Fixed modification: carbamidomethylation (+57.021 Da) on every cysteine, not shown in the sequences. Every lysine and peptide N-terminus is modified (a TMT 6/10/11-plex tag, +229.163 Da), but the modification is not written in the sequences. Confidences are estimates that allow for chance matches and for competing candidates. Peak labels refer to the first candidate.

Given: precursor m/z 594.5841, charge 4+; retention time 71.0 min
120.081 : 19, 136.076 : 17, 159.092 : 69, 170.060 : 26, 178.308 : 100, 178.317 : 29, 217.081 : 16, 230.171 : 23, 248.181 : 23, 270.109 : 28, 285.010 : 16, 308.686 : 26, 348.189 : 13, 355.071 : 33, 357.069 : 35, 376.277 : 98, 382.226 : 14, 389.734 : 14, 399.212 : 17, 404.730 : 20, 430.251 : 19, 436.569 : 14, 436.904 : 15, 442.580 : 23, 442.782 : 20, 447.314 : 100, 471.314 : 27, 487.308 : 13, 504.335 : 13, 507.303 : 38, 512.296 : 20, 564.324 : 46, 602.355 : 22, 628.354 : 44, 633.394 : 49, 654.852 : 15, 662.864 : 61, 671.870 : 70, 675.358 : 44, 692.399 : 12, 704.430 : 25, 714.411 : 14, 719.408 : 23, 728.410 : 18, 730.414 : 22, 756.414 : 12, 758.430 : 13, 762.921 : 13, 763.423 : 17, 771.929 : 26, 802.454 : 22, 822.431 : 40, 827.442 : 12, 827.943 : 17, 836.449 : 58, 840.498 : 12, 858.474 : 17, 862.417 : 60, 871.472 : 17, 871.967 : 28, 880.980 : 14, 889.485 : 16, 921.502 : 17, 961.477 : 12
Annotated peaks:
y1	376.277
y2	447.314
y3	633.394
y4	704.430
b7++	442.782
b8++	507.303
b9++	564.324
b10++	628.354
b11++	671.870
b12++	728.410
b13++	771.929
b14++	836.449
b15++	871.967
y3-NH3++	308.686
b11-H2O++	662.864
b12-H2O++	719.408
b13-H2O++	762.921
b14-H2O++	827.442
b14-NH3++	827.943
int. SE	217.081
immonium W	159.092
cleaved tag	230.171
b13-H2O++ M+1	763.423
Putative peptide: RVSAGLAENQSLSEAWAK
Probability correct: 99%
Elemental formula: C98[13C]8H173N27[15N]2O32; Calculated mass: 2374.3011 Da; From protein: Photosystem II CP47 reaction center protein (psbB, P56777); Protein's organism: Arabidopsis thaliana; Neutral mass: 2374.307 Da; Residues whose order the peaks leave open: R1-A7

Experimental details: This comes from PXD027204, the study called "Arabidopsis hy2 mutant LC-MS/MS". The sample derives from Arabidopsis thaliana. Conditions of this sample: strain: Col-4; material: seedlings; genotype: wild type; medium: half-strength Murashige and Skoog, 1% sucrose, agar; fraction: 5. Proteins were cut into peptides with trypsin. Fragment spectra were generated by HCD and measured on Orbitrap Fusion Lumos.